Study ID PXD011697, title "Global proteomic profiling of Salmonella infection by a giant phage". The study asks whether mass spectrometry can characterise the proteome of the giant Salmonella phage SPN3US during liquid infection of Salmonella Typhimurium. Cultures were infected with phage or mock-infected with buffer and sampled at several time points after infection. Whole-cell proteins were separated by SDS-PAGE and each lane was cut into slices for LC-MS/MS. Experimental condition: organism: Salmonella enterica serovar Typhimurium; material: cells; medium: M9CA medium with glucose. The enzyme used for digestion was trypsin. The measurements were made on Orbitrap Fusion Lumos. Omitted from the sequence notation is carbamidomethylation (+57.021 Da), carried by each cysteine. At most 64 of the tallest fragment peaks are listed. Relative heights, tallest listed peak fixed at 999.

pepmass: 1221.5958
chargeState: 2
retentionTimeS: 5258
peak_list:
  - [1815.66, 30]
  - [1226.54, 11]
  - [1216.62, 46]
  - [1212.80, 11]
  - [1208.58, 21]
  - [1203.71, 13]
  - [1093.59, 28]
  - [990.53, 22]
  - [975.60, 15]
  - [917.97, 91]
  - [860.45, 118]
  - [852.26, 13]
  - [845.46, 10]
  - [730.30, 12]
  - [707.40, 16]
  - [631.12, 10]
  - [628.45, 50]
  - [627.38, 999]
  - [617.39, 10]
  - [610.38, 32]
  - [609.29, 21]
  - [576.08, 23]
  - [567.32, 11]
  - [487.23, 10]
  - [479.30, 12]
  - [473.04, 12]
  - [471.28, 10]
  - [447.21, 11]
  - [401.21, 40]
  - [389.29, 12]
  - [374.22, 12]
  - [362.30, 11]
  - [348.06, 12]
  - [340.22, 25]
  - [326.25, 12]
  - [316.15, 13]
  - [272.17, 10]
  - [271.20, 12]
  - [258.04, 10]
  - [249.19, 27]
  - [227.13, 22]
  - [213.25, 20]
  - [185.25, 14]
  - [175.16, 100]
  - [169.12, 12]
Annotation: y5 at 627.38, y8 at 990.53, y10 at 1216.62, y14^2+ at 860.45, y15^2+ at 917.97, b10 at 1226.54, b10-H2O at 1208.58
Sequence: LYSEDDFLSRPEFTDPEILR (probable, 90%)
Mods: none
Calculated mass: 2441.1751 Da
Precursor mass error: +0.8 ppm
Share of listed intensity explained: 64%
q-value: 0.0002
Neutral mass: 2441.177 Da